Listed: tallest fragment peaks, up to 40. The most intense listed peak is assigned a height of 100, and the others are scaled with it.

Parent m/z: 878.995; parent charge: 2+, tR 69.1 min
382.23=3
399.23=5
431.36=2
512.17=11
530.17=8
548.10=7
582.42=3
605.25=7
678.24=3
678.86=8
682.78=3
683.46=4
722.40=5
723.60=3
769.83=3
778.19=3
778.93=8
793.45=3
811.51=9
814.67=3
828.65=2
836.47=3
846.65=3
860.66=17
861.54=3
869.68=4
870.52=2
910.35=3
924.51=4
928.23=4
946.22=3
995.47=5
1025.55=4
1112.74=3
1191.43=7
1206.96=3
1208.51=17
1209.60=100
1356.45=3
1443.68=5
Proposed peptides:
- VTLSFPSTLQTGTGTLK(+6) (prob. 99%)
Molecular formula: C72[13C]6H131N19O26; Calculated mass: 1755.9714 Da; Share of listed intensity explained: 58%; Bonds covered: 10 of 16; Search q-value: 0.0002; Protein: Puromycin-sensitive aminopeptidase (Npepps, Q11011); Protein's organism: Mus musculus; Residues whose order the peaks leave open: V1-T2, G12-K17
Ion assignments:
582.42 y_6
683.46 y_7 +T
811.51 y_8 +Q
924.51 y_9 +L
1025.55 y_10 +T
1112.74 y_11 +S
1209.60 y_12 +P
605.25 y_12^2
678.86 y_13^2 +F
1443.68 y_14 +S
722.40 y_14^2
778.93 y_15^2 +L
793.45 y_8-H2O
530.17 b_5-H2O

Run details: Taxon: Mus musculus. Sample conditions: strain: TtT/GF; material: cultured cells; silac mix: vehicle (light) and TGFβ (heavy); fraction: fraction 24. Proteins were digested with trypsin. Spectrometer: LTQ Orbitrap. Expect fragment mass errors of up to 0.5 m/z.